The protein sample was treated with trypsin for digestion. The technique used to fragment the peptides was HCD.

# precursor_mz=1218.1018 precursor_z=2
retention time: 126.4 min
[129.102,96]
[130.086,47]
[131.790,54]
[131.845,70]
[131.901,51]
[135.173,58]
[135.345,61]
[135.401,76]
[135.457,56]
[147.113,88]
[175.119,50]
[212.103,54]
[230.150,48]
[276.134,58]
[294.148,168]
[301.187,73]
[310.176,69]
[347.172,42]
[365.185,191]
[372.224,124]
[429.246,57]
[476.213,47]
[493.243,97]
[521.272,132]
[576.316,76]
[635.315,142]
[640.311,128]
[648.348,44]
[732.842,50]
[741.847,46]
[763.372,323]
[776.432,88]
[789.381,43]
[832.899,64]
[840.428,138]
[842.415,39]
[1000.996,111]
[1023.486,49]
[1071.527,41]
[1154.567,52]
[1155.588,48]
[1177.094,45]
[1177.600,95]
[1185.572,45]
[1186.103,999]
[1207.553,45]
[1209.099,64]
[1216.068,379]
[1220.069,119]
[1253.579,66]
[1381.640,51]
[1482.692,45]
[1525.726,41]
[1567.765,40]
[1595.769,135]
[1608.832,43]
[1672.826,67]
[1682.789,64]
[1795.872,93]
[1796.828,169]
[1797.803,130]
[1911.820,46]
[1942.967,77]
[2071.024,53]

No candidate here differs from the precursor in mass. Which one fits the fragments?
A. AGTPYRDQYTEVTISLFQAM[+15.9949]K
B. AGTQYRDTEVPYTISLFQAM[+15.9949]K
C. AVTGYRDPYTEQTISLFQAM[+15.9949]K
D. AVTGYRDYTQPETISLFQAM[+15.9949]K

(C)
Matches among the b and y ions: 15 for A, 15 for B, 20 for C and 18 for D.

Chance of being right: 99%
Annotated peaks: 129.102 y1-H2O | 130.086 y1-NH3 | 147.113 y1 | 230.150 y2-CH4SO | 294.148 y2 | 301.187 y3-CH4SO | 347.172 y3-H2O | 365.185 y3 | 429.246 y4-CH4SO | 476.213 y4-NH3 | 493.243 y4 | 576.316 y5-CH4SO | 640.311 y5 | 648.348 b6 | 732.842 b13-H2O 2+ | 741.847 b13 2+ | 763.372 b7 | 776.432 y7-CH4SO | 789.381 b14-H2O 2+ | 832.899 b15-H2O 2+ | 840.428 y7 | 842.415 b8-H2O | 1023.486 b9 | 1071.527 b19 2+ | 1186.103 precursor-CH4SO 2+ | 1209.099 precursor-H2O 2+ | 1253.579 b11 | 1381.640 b12 | 1482.692 b13 | 1567.765 a14 | 1595.769 b14 | 1608.832 y14-CH4SO | 1672.826 y14 | 1682.789 b15 | 1795.872 b16 | 1942.967 b17 | 2071.024 b18